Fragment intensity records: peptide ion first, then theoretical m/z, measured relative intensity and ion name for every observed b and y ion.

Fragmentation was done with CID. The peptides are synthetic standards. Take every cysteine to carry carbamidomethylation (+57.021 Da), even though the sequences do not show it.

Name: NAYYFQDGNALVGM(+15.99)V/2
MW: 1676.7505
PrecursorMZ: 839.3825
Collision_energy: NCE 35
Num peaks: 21
322.143 100 y3
349.151 86 b3
421.212 58 y4
512.214 91 b4
534.296 64 y5
605.333 33 y6
659.282 58 b5
719.376 13 y7
776.397 79 y8
787.341 89 b6
891.424 72 y9
902.368 26 b7
959.389 6 b8
1019.483 47 y10
1073.432 35 b9
1144.469 38 b10
1166.551 64 y11
1257.553 60 b11
1329.614 11 y12
1356.622 61 b12
1413.643 14 b13

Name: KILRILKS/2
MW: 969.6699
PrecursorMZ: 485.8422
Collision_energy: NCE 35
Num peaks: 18
234.145 4 y2
242.186 3 b2
256.189 1 b4^2
312.731 1 b5^2
347.229 2 y3
355.270 3 b3
365.253 1 y6^2
369.273 3 b6^2
421.795 4 y7^2
433.321 100 b7^2
460.313 2 y4
511.371 4 b4
616.414 3 y5
624.456 16 b5
729.498 20 y6
737.540 36 b6
842.582 17 y7
865.635 5 b7

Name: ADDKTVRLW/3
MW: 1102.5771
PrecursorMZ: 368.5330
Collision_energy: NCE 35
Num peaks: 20
187.071 12 b2
205.097 7 y1
215.600 1 b4^2
266.124 1 b5^2
287.179 2 y4^2
302.098 9 b3
315.658 1 b6^2
318.181 2 y2
337.703 3 y5^2
393.709 6 b7^2
401.750 4 y6^2
430.193 2 b4
450.251 20 b8^2
459.264 100 y7^2
474.282 12 y3
516.777 61 y8^2
531.241 2 b5
573.351 5 y4
630.309 1 b6
674.398 2 y5

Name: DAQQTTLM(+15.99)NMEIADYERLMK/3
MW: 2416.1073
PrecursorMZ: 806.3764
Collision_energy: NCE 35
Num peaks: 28
274.173 1 y4^2
278.153 1 y2
315.130 9 b3
391.237 1 y3
443.188 10 b4
513.258 1 y8^2
544.236 12 b5
547.338 1 y4
634.321 2 y10^2
645.284 6 b6
676.381 6 y5
756.863 3 y12^2
758.368 6 b7
830.381 61 y13^2
839.444 1 y6
886.923 47 y14^2
905.403 2 b8
937.446 100 y15^2
954.471 3 y7
1013.946 1 b17^2
1025.508 2 y8
1070.488 6 b18^2
1116.029 10 y18^2
1136.008 7 b19^2
1138.593 1 y9
1150.487 1 b10
1267.635 1 y10
1279.529 1 b11

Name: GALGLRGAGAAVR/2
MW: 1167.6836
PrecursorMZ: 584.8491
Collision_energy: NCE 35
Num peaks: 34
175.119 18 y1
242.150 7 b3
274.187 5 y2
299.171 15 b4
301.174 3 y7^2
313.193 3 b7^2
345.224 6 y3
348.711 1 b8^2
377.222 2 b9^2
379.225 6 y8^2
412.255 14 b5
412.741 14 b10^2
416.262 8 y4
435.767 4 y9^2
448.259 9 b11^2
464.278 9 y10^2
473.283 23 y5
497.793 4 b12^2
520.820 13 y11^2
544.320 17 y6
556.338 18 y12^2
568.357 50 b6
601.342 87 y7
625.378 5 b7
696.415 11 b8
753.437 7 b9
757.443 7 y8
824.474 22 b10
870.527 3 y9
895.511 60 b11
927.548 3 y10
994.579 100 b12
1040.632 2 y11
1111.669 1 y12

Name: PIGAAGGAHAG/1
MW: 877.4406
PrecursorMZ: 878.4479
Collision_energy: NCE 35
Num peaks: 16
268.166 1 b3
284.135 2 y3
339.203 1 b4
355.172 1 y4
410.240 1 b5
412.194 3 y5
467.261 2 b6
469.215 10 y6
524.283 3 b7
540.253 9 y7
595.320 15 b8
611.290 4 y8
668.311 24 y9
732.379 69 b9
781.395 3 y10
803.416 100 b10

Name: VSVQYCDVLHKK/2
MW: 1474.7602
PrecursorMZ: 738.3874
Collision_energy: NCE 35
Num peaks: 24
275.208 15 y2
286.176 3 b3
370.227 1 y6^2
412.267 17 y3
414.235 8 b4
450.242 2 y7^2
525.351 23 y4
577.298 10 b5
595.803 25 y9^2
601.287 6 b10^2
624.419 47 y5
645.337 100 y10^2
665.335 40 b11^2
688.853 75 y11^2
852.356 31 b7
899.477 66 y7
951.424 8 b8
1062.540 93 y8
1064.508 12 b9
1190.599 32 y9
1201.567 28 b10
1289.667 2 y10
1329.662 24 b11
1376.699 1 y11

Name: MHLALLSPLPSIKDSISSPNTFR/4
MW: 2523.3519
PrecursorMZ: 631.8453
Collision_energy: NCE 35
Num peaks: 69
212.121 1 y3^2
227.118 1 b4^2
269.107 1 b2
269.143 1 y4^2
317.669 13 y5^2
322.187 1 y2
340.202 1 b6^2
361.185 4 y6^2
382.191 1 b3
383.718 5 b7^2
404.701 6 y7^2
423.235 10 y3
432.244 14 b8^2
453.228 1 b4
461.243 2 y8^2
488.786 22 b9^2
506.290 2 b14^3
516.939 42 y14^3
535.301 3 b15^3
537.278 4 y4
537.312 4 b10^2
554.633 3 y15^3
562.273 2 y10^2
566.312 8 b5
572.995 7 b16^3
580.828 5 b11^2
586.984 43 y16^3
602.006 7 b17^3
615.995 17 y17^3
626.320 1 y11^2
634.331 1 y5
637.370 1 b12^2
653.690 3 y18^3
663.368 2 b19^3
679.396 8 b6
682.862 2 y12^2
691.384 2 y19^3
701.418 2 b13^2
715.063 1 y20^3
721.363 5 y6
726.378 3 y13^2
752.758 2 y21^3
758.931 3 b14^2
766.428 23 b7
774.904 100 y14^2
784.087 3 b22^3
798.444 2 y22^3
802.447 13 b15^2
808.395 18 y7
831.446 7 y15^2
858.990 7 b16^2
863.481 3 b8
879.973 12 y16^2
902.505 5 b17^2
921.479 1 y8
923.489 3 y17^2
946.021 5 b18^2
976.565 12 b9
994.548 1 b19^2
1008.511 1 y9
1036.573 1 y19^2
1051.569 1 b20^2
1073.618 1 b10
1102.093 1 b21^2
1123.538 1 y10
1128.634 1 y21^2
1160.650 1 b11
1251.633 1 y11
1273.734 1 b12

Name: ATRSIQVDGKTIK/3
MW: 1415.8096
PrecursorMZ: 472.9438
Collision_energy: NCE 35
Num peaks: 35
147.113 9 y1
165.100 1 b3^2
173.092 5 b2
181.126 1 y3^2
245.173 2 y4^2
260.197 2 y2
265.158 10 b5^2
273.684 81 y5^2
329.188 28 b6^2
329.193 28 b3
331.198 41 y6^2
361.245 10 y3
378.722 13 b7^2
380.732 28 y7^2
416.225 12 b4
436.235 23 b8^2
444.761 14 y8^2
464.746 50 b9^2
489.340 3 y4
501.303 7 y9^2
529.309 29 b5
544.819 7 y10^2
546.361 18 y5
579.317 9 b11^2
622.870 9 y11^2
635.859 18 b12^2
657.368 62 b6
661.388 100 y6
673.394 7 y12^2
756.436 23 b7
760.456 49 y7
871.463 30 b8
888.515 1 y8
928.485 1 b9
1056.580 1 b10

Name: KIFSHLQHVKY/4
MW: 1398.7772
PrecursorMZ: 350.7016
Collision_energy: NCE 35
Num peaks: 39
182.081 6 y1
182.773 1 y4^3
195.131 1 b3^2
205.120 4 b5^3
205.126 4 y3^2
225.459 6 y5^3
242.186 2 b2
263.154 1 y6^3
273.655 3 y4^2
285.501 5 b7^3
307.176 3 b5^2
308.840 11 y7^3
310.176 12 y2
331.187 9 b8^3
337.685 10 y5^2
337.851 10 y8^3
363.719 3 b6^2
364.210 3 b9^3
386.873 50 y9^3
389.255 1 b3
394.227 21 y6^2
406.908 2 b10^3
409.245 18 y3
424.568 100 y10^3
427.748 3 b7^2
462.756 9 y7^2
476.287 2 b4
496.277 4 b8^2
506.272 39 y8^2
545.811 2 b9^2
546.303 9 y4
579.806 19 y9^2
609.859 1 b10^2
613.346 1 b5
636.348 1 y10^2
674.362 1 y5
726.430 1 b6
787.446 1 y6
854.488 1 b7

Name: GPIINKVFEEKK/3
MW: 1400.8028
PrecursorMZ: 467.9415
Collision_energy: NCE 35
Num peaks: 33
138.108 1 y2^2
147.113 2 y1
155.081 12 b2
202.629 1 y3^2
267.150 1 y4^2
268.166 14 b3
275.208 11 y2
312.197 1 b6^2
340.684 10 y5^2
361.732 5 b7^2
381.250 4 b4
390.219 4 y6^2
404.250 4 y3
435.266 2 b8^2
454.266 3 y7^2
495.293 2 b5
499.787 1 b9^2
511.287 30 y8^2
533.293 10 y4
564.308 10 b10^2
567.830 100 y9^2
623.388 4 b6
624.372 97 y10^2
628.356 4 b11^2
672.898 2 y11^2
680.361 24 y5
722.456 6 b7
779.430 5 y6
869.524 1 b8
907.525 1 y7
998.567 1 b9
1021.568 1 y8
1127.609 1 b10

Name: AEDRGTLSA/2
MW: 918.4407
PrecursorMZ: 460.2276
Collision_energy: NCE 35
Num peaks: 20
177.087 40 y2
201.087 17 b2
265.122 1 b5^2
290.171 9 y3
302.674 1 y6^2
316.114 5 b3
360.188 1 y7^2
372.188 5 b7^2
391.219 1 y4
415.704 82 b8^2
424.709 6 y8^2
448.240 3 y5
472.215 4 b4
529.237 2 b5
604.341 4 y6
630.284 18 b6
719.368 26 y7
743.368 100 b7
830.400 11 b8
848.411 1 y8

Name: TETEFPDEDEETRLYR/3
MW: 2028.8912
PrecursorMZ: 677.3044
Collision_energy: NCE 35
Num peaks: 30
226.137 1 y3^2
231.098 6 b2
304.187 1 y4^2
332.145 2 b3
354.711 1 y5^2
419.233 1 y6^2
451.266 1 y3
461.188 3 b4
483.754 1 y7^2
541.267 1 y8^2
605.789 3 y9^2
607.367 1 y4
608.256 4 b5
663.302 1 y10^2
705.309 1 b6
708.415 1 y5
711.828 32 y11^2
785.363 40 y12^2
790.323 1 b13^2
820.336 1 b7
837.458 1 y6
846.865 1 b14^2
849.884 16 y13^2
900.408 100 y14^2
928.397 1 b15^2
949.379 1 b8
964.929 1 y15^2
966.500 1 y7
1064.406 1 b9
1081.527 1 y8

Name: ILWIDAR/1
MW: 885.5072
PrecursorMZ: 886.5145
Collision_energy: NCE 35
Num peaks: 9
246.156 9 y2
361.183 20 y3
413.255 100 b3
474.267 7 y4
526.339 38 b4
641.366 38 b5
660.346 48 y5
712.403 33 b6
773.430 36 y6